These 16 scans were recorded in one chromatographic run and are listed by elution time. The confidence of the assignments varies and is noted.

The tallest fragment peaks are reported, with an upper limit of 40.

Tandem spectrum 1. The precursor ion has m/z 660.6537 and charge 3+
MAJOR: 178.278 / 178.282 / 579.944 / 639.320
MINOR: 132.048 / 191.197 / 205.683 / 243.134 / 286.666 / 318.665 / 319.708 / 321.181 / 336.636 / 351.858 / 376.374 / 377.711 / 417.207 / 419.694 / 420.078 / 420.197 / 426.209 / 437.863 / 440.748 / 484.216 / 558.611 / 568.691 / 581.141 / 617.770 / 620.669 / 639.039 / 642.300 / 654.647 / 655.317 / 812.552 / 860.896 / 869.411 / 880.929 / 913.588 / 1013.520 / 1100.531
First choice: IEGITDLRDESDRTGM(+15.99)R, 90%
Chemical formula: C78H134N26O32S
Mass error: +0.7 ppm
Source protein: DNA gyrase subunit A (gyrA, P05653)
Residues the ladder does not order: I1-E2, G3-D9, S11-D12, R13-R17
Interpreted peaks: b2 (243.134) | y5-CH4SO^2 (286.666) | y5^2 (318.665) | y7^2 (419.694) | b8-H2O^2 (440.748) | y8^2 (484.216) | y15^3 (579.944) | prec-CH4SO^3 (639.320) | prec-H2O^3 (654.647) | y15-NH3^2 (860.896) | y15^2 (869.411) | b9 (1013.520)

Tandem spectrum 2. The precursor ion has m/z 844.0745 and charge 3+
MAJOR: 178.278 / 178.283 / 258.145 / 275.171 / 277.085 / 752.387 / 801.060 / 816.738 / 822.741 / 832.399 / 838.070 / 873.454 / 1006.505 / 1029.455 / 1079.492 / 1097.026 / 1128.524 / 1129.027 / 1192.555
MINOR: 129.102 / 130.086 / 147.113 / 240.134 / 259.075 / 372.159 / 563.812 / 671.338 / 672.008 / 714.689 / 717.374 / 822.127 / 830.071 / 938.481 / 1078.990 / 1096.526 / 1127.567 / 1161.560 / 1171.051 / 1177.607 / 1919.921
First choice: EM(+15.99)LEHELEASQTEGTRAEVVQK, 90%
Chemical formula: C104H172N30O41S
Mass error: -0.0 ppm
Source protein: Probable 6-phospho-beta-glucosidase (licH, P46320)
Residues the ladder does not order: L3-E4, H5-E6, L7-E8, A9-E18
Interpreted peaks: y1-H2O (129.102) | y1-NH3 (130.086) | y1 (147.113) | y2-NH3 (258.145) | b2-H2O (259.075) | y2 (275.171) | b2 (277.085) | b3-H2O (372.159) | y14^2 (752.387) | y21^3 (801.060) | prec-CH4SO^3 (822.741) | prec-H2O^3 (838.070) | y16^2 (873.454) | y18^2 (1006.505) | b18^2 (1029.455) | b19^2 (1078.990) | y20^2 (1127.567) | b20^2 (1128.524) | b20^2 iso1 (1129.027) | b21^2 (1192.555)

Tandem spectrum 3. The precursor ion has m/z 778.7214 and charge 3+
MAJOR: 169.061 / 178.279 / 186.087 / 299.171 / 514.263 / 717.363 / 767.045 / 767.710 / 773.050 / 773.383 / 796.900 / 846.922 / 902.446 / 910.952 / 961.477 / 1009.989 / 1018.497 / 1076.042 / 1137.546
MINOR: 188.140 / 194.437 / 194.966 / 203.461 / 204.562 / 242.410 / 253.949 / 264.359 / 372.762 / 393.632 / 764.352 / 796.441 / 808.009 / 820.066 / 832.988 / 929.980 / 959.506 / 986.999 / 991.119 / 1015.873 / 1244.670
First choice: ANINTQTGM(+15.99)ITDVYLHENRK, 90%
Chemical formula: C98H160N30O34S
Mass error: -0.4 ppm
Source protein: Uncharacterized protein YueH (yueH, O32093)
Residues the ladder does not order: A1-N2, T7-V13, L15-K20
Interpreted peaks: b2-NH3 (169.061) | b2 (186.087) | b3 (299.171) | b5 (514.263) | prec-NH3^3 (773.050) | prec-NH3^3 iso1 (773.383) | y6 (796.441) | y14^2 (846.922) | y15-NH3^2 (902.446) | y15^2 (910.952) | y7 (959.506) | y16^2 (961.477) | y17-NH3^2 (1009.989) | y17^2 (1018.497)

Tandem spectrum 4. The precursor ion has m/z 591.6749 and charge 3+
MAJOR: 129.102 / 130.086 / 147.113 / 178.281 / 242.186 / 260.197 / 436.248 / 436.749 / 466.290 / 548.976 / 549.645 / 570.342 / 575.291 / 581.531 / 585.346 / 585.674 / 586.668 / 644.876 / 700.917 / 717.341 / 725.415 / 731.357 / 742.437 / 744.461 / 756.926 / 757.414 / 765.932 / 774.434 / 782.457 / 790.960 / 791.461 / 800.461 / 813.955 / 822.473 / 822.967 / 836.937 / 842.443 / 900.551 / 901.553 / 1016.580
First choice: KPM(+15.99)LVAADIYRPAAIK, 90%
Chemical formula: C81H137N21O21S
Mass error: +0.6 ppm
Source protein: Signal recognition particle protein (ffh, P37105)
Residues the ladder does not order: L4-V5, A6-D8, I9-A14
Interpreted peaks: y1-H2O (129.102) | y1-NH3 (130.086) | y1 (147.113) | y2-H2O (242.186) | y2 (260.197) | y8^2 (466.290) | y15^3 (548.976) | prec-CH4SO^3 (570.342) | b5 (585.346) | prec-H2O^3 (585.674) | y13^2 (700.917) | y14-CH4SO^2 (742.437) | b14^2 (757.414) | y14^2 (774.434) | y15-CH4SO^2 (790.960) | y15-CH4SO^2 iso1 (791.461) | b15^2 (813.955) | y15^2 (822.967) | b8 (842.443)

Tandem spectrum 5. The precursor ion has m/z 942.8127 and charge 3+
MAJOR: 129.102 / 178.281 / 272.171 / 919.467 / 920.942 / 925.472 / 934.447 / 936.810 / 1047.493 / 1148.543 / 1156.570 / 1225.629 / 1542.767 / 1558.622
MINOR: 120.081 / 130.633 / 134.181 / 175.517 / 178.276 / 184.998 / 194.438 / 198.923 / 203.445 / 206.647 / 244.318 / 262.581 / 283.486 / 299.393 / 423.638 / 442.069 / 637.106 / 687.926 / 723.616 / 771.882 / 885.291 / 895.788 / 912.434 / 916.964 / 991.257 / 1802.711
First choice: AAFSHSVQTVQKPSPITSIETSEEPR, 60%; else another sequence or form, 40%
Interpreted peaks: immonium F (120.081) | y2 (272.171) | y14^2 (771.882) | b18-NH3^2 (925.472) | prec-H2O^3 (936.810) | y9 (1047.493) | y10 (1148.543) | b11 (1156.570) | y22^2 (1225.629) | y14 (1542.767)

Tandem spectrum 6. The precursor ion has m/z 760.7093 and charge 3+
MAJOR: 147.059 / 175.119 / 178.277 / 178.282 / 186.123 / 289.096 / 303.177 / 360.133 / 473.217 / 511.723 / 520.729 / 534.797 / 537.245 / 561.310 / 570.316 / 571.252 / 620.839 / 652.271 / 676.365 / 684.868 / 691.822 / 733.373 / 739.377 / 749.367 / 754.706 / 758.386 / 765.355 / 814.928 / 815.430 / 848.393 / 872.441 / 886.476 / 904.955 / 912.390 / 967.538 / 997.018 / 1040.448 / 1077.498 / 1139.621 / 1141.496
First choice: C[+71.0371]NALGKPVITATQM[+15.9949]LDSM[+15.9949]QR, 90%
Source protein: Pyruvate kinase (pyk, P80885)
Interpreted peaks: a1 (147.059) | y1 (175.119) | GK internal (186.123) | b2 (289.096) | y2 (303.177) | b3 (360.133) | b4 (473.217) | y8-H2O^2 (511.723) | y8^2 (520.729) | b10^2 (534.797) | y4 (537.245) | b11-H2O^2 (561.310) | b11^2 (570.316) | y9^2 (571.252) | b12^2 (620.839) | y5 (652.271) | b13^2 (684.868) | prec-CH4SO^3 (739.377) | prec-H2O^3 (754.706) | b14^2 (758.386) | y6 (765.355) | b15^2 (814.928) | b15^2 iso1 (815.430) | y7-CH4SO (848.393) | b16^2 (872.441) | y7 (912.390) | b9 (967.538) | y8 (1040.448) | y9-CH4SO (1077.498) | b11 (1139.621) | y9 (1141.496)

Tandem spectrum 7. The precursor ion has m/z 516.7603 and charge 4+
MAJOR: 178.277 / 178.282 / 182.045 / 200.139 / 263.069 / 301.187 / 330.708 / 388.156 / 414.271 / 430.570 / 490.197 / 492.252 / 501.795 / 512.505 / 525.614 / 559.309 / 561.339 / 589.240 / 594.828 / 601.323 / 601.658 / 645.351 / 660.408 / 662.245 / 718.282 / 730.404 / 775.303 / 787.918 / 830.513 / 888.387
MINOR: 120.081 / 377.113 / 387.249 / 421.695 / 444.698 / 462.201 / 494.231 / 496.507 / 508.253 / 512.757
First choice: DM(+15.99)NIDGITADGKREPIFR, 99%
Chemical formula: C87H142N26O30S
Mass error: +0.7 ppm
Source protein: Aminopeptidase AmpS (ampS, P39762)
Residues the ladder does not order: D1-M2, G11-R18
Interpreted peaks: immonium F (120.081) | b2 (263.069) | b3 (377.113) | y11^3 (430.570) | a4 (462.201) | b4 (490.197) | y8^2 (501.795) | prec-NH3^4 (512.505) | prec-NH3^4 iso1 (512.757) | y14^3 (525.614) | y9^2 (559.309) | y10^2 (594.828) | y16^3 (601.323) | y16^3 iso1 (601.658) | y11^2 (645.351) | b6 (662.245) | y13^2 (730.404) | y14^2 (787.918)

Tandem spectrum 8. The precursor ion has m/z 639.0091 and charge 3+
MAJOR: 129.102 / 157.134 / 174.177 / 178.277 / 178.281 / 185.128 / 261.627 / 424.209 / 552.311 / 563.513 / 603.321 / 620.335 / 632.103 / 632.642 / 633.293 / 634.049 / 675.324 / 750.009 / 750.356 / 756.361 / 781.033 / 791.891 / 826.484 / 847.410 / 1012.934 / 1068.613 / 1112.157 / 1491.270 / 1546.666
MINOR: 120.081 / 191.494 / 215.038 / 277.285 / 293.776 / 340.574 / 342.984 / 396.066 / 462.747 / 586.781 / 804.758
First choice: LKPGM(+15.99)VLAIEPM(+15.99)VNAGSR, 60%; else another sequence or form, 40%
Interpreted peaks: y8^2 (424.209) | y6 (603.321) | y7 (750.356) | b8 (826.484) | y8 (847.410) | b10 (1068.613)

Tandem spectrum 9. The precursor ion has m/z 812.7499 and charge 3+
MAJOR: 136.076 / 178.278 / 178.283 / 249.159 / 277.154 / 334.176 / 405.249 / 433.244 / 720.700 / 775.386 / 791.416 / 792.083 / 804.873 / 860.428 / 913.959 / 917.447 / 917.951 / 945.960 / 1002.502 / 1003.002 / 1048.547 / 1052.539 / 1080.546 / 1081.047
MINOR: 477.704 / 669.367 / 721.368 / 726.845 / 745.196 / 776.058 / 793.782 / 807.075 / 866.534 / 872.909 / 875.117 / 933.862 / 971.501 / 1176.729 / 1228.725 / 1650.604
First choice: LYGVIGNPIGHSM(+15.99)SPDIHNASLK, 90%
Chemical formula: C107H170N30O33S
Mass error: +0.5 ppm
Source protein: Shikimate dehydrogenase (NADP(+)) (aroE, P54374)
Residues the ladder does not order: L1-Y2, P8-G10, H11-I17, H18-K23
Interpreted peaks: immonium Y (136.076) | a2 (249.159) | b2 (277.154) | b3 (334.176) | a4 (405.249) | b4 (433.244) | y6 (669.367) | y21^3 (720.700) | y13^2 (726.845) | prec-CH4SO^3 (791.416) | prec-NH3^3 (807.075) | y16^2 (860.428) | y18-CH4SO^2 (913.959) | y17^2 (917.447) | y17^2 iso1 (917.951) | y18^2 (945.960) | y19^2 (1002.502) | y19^2 iso1 (1003.002) | y21-CH4SO^2 (1048.547) | y21^2 (1080.546) | y21^2 iso1 (1081.047)

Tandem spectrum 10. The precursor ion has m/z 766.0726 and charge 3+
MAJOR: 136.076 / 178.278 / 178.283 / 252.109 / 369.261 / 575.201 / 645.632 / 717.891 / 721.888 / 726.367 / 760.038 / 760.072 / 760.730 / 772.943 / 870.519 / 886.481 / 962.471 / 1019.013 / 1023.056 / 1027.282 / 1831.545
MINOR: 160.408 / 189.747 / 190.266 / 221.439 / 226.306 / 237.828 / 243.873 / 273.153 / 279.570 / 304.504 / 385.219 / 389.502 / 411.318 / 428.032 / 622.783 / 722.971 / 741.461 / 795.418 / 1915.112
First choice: HNSGILEYNTNALQRPDLLK, 60%; else another sequence or form, 40%
Interpreted peaks: immonium Y (136.076) | b2 (252.109) | y6 (741.461) | prec-H2O^3 (760.072) | b17^2 (962.471) | b18^2 (1019.013) | y18^2 (1023.056)

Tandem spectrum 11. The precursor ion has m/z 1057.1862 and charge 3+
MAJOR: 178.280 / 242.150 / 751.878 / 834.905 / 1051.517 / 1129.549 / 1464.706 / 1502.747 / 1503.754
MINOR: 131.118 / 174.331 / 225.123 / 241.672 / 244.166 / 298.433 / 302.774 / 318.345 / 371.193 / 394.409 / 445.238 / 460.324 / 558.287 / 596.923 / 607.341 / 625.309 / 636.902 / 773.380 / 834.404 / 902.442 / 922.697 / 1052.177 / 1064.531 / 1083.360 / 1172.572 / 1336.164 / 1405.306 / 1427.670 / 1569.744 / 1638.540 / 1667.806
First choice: LQEQSLQSEPHQYVPLYDIQSQADQPK, 90%
Chemical formula: C139H213N37O48
Mass error: +0.1 ppm
Source protein: Surfactin synthase subunit 3 (srfAC, Q08787)
Residues the ladder does not order: L1-Q2, S5-V14, P15-Y17, D18-Q20, S21-Q22, A23-Q25, P26-K27
Interpreted peaks: b2-NH3 (225.123) | b2 (242.150) | y2 (244.166) | b3 (371.193) | y5 (558.287) | PHQYV internal (625.309) | y13^2 (751.878) | y7 (773.380) | b14^2 (834.404) | prec-NH3^3 (1051.517) | y10 (1129.549) | y23^2 (1336.164) | y25^2 (1464.706) | y13 (1502.747) | y13 iso1 (1503.754) | b14 (1667.806)

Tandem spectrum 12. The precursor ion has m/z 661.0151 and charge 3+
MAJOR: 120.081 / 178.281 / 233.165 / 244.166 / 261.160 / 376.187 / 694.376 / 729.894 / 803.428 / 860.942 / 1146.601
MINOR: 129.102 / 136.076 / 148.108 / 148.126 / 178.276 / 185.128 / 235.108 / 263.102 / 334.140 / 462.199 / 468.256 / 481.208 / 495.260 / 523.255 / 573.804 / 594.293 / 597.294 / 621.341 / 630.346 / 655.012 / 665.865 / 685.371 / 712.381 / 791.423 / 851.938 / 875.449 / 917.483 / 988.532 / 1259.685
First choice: FIDFAGAIGTLNVGHSHPK, 99%
Chemical formula: C91H137N25O25
Mass error: +0.9 ppm
Source protein: Probable 4-aminobutyrate aminotransferase (gabT, P94427)
Residues the ladder does not order: G9-T10, N12-H15, S16-H17, P18-K19
Interpreted peaks: immonium F (120.081) | y1-H2O (129.102) | AI internal (185.128) | a2 (233.165) | DF-CO internal (235.108) | y2 (244.166) | b2 (261.160) | DF internal (263.102) | DFA internal (334.140) | b3 (376.187) | y4 (468.256) | a4 (495.260) | b4 (523.255) | y11^2 (573.804) | b5 (594.293) | y12-H2O^2 (621.341) | y12^2 (630.346) | prec-H2O^3 (655.012) | y13^2 (665.865) | y14-H2O^2 (685.371) | y14^2 (694.376) | y15^2 (729.894) | y16^2 (803.428) | y17-H2O^2 (851.938) | y17^2 (860.942) | y8 (875.449) | y18^2 (917.483) | y9 (988.532) | y11 (1146.601) | y12 (1259.685)

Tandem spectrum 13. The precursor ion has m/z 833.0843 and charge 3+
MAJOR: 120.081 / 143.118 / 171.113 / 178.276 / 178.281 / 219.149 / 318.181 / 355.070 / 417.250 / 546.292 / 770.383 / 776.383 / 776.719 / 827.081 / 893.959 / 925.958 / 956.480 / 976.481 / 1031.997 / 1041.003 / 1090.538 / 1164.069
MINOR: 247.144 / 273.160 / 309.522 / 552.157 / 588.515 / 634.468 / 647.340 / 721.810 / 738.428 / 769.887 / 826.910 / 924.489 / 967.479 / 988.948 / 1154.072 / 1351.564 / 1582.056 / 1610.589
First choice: AVFVETPTNPLM(+15.99)QEADIEHIAR, 90%
Chemical formula: C109H173N29O36S
Mass error: -0.3 ppm
Source protein: Cystathionine gamma-synthase/O-acetylhomoserine (thiol)-lyase (metI, O31631)
Residues the ladder does not order: A1-V2, P7-T8, P10-E14, A15-D16, I17-R22
Interpreted peaks: immonium F (120.081) | a2 (143.118) | b2 (171.113) | VF-CO internal (219.149) | VF internal (247.144) | b3 (318.181) | b4 (417.250) | b5 (546.292) | b6 (647.340) | y6 (738.428) | y13^2 (769.887) | y20^3 (776.383) | y20^3 iso1 (776.719) | y14^2 (826.910) | prec-H2O^3 (827.081) | y16-CH4SO^2 (893.959) | y8 (924.489) | y16^2 (925.958) | y17-H2O^2 (967.479) | y17^2 (976.481) | y18-H2O^2 (1031.997) | y18^2 (1041.003) | y19^2 (1090.538) | y20^2 (1164.069)

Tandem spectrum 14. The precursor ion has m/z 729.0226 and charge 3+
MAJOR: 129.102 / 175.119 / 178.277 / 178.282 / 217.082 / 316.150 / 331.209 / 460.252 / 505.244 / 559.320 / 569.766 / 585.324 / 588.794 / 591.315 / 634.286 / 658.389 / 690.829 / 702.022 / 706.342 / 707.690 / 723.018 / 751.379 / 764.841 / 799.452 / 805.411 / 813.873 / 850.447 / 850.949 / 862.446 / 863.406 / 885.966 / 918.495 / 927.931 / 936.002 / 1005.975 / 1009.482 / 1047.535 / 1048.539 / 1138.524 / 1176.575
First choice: GYKLEDVLEEM(+15.99)GM(+15.99)VVEGVR, 99%
Chemical formula: C93H153N23O33S2
Mass error: +0.8 ppm
Source protein: Glycerol-3-phosphate dehydrogenase [NAD(P)+] (gpsA, P46919)
Residues the ladder does not order: G1-E5, G12-M13, G17-V18
Interpreted peaks: y1 (175.119) | y3 (331.209) | y4 (460.252) | y9^2 (505.244) | y5 (559.320) | y10^2 (569.766) | b10^2 (588.794) | b5 (591.315) | y11^2 (634.286) | y6 (658.389) | b6 (706.342) | prec-CH4SO^3 (707.690) | prec-H2O^3 (723.018) | b7 (805.411) | b14^2 (813.873) | y8 (862.446) | b15^2 (863.406) | b8 (918.495) | b16^2 (927.931) | b18^2 (1005.975) | y9 (1009.482) | b9 (1047.535) | b9 iso1 (1048.539) | y10 (1138.524) | b10 (1176.575)

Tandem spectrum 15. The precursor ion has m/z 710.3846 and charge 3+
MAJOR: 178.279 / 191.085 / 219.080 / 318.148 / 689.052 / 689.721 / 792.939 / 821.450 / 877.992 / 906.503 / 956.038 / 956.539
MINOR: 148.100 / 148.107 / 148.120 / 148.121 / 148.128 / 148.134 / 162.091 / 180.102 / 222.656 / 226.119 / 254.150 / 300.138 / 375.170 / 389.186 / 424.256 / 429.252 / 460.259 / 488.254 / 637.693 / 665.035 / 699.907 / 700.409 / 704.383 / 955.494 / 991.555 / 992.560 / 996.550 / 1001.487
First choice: M(+15.99)AVGLGADVTIIDLNADRLR, 90%
Chemical formula: C90H157N27O30S
Mass error: +0.4 ppm
Source protein: Alanine dehydrogenase (ald, Q08352)
Residues the ladder does not order: A7-D8, V9-D13, L14-D17, R18-R20
Interpreted peaks: a2 (191.085) | b2 (219.080) | y3^2 (222.656) | b3-CH4SO (254.150) | b3-H2O (300.138) | b3 (318.148) | b4 (375.170) | b5-CH4SO (424.256) | y7^2 (429.252) | a5 (460.259) | b5 (488.254) | y18^3 (637.693) | prec-CH4SO^3 (689.052) | y12^2 (699.907) | y12^2 iso1 (700.409) | prec-H2O^3 (704.383) | y14^2 (792.939) | y15^2 (821.450) | y16^2 (877.992) | y17^2 (906.503) | y8-NH3 (955.494) | y18^2 (956.038) | y18^2 iso1 (956.539) | y19^2 (991.555)

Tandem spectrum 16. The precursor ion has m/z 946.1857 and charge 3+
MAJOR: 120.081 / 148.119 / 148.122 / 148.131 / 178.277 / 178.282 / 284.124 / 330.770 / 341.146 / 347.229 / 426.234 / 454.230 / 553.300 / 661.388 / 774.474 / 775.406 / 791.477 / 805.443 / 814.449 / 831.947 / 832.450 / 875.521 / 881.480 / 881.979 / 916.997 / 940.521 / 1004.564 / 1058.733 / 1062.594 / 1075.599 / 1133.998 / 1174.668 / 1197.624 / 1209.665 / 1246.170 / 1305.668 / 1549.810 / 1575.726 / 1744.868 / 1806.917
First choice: SLAILIHGDAAFPGEGIVAETLNLSSLK, 90%
Chemical formula: C128H210N32O40
Mass error: -1.0 ppm
Source protein: 2-oxoglutarate dehydrogenase E1 component (odhA, P23129)
Residues the ladder does not order: S1-A11, P13-G16, N23-S25, S26-K28
Interpreted peaks: immonium F (120.081) | PGE internal (284.124) | PGEG internal (341.146) | y3 (347.229) | PGEGI internal (454.230) | PGEGIV internal (553.300) | y6 (661.388) | y7 (774.474) | b16^2 (775.406) | y16-H2O^2 (805.443) | y16^2 (814.449) | b17^2 (831.947) | y8 (875.521) | b18^2 (881.480) | b18^2 iso1 (881.979) | b19^2 (916.997) | y9 (1004.564) | b11 (1062.594) | y10 (1075.599) | y11 (1174.668) | b12 (1209.665) | b16 (1549.810)

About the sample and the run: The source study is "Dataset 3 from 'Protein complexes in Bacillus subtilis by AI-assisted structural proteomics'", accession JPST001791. In terms of species, the sample is from Bacillus subtilis subsp. subtilis str. 168. In-cell crosslinking mass spectrometry with the cleavable crosslinker DSSO was used to map protein-protein interactions in Bacillus subtilis. For this dataset the soluble proteome of crosslinked cells was separated by protein size exclusion chromatography into pools, each digested, with crosslinked peptides enriched and fractionated by cation exchange and peptide size exclusion chromatography before LC-MS; results were used to validate AlphaFold-Multimer models. Experimental condition: strain: 168; material: cells, soluble proteome; treatment: in-cell crosslinking with DSSO; extract: crosslinked peptides enriched by cation exchange and size exclusion chromatography. Protease: trypsin. Instrument | Orbitrap Fusion Lumos.